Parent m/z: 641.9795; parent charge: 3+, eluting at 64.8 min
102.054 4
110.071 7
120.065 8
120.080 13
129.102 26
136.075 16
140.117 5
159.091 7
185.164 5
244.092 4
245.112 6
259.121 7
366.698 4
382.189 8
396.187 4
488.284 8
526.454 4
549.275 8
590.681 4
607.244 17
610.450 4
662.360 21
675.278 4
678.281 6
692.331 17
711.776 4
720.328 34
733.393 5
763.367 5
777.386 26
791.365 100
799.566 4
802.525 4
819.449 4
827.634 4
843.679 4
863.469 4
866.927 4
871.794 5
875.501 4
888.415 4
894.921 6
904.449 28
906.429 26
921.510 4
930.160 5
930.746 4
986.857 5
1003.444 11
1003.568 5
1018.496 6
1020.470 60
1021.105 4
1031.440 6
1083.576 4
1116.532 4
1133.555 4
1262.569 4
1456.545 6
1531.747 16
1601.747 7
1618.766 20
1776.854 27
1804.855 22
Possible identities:
  DGRDYLALNEDLRSWT, toss-up, 50%
  DGRDYIALNEDLRSWT, toss-up, 50%
The I/L forms fit the peaks equally well.
Neutral mass: 1922.917 Da
Identified fragments, assuming the first: 791.365 b(7); 1020.470 y(8); 720.328 b(6); 904.449 b(8); 1776.854 a(15); 777.386 y(6); 906.429 y(7); 1804.855 b(15); 662.360 y(5); 1618.766 b(14); 607.244 b(5); 692.331 a(6); 1531.747 b(13); 136.075 Y immonium; 1003.444 y(8)-NH3; 549.275 y(4); 120.065 y(1); 159.091 W immonium; 1601.747 b(14)-NH3; 1018.496 b(9); 763.367 a(7); 1133.555 y(9); 102.054 y(1)-H2O; 888.415 y(7)-H2O; 1262.569 b(11); 1116.532 y(9)-NH3; 396.187 b(7)++; 244.092 internal NE

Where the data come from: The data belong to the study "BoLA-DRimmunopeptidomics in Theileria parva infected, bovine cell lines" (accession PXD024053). This sample is of Bos taurus origin. Proteolytic digestion was not part of the sample preparation.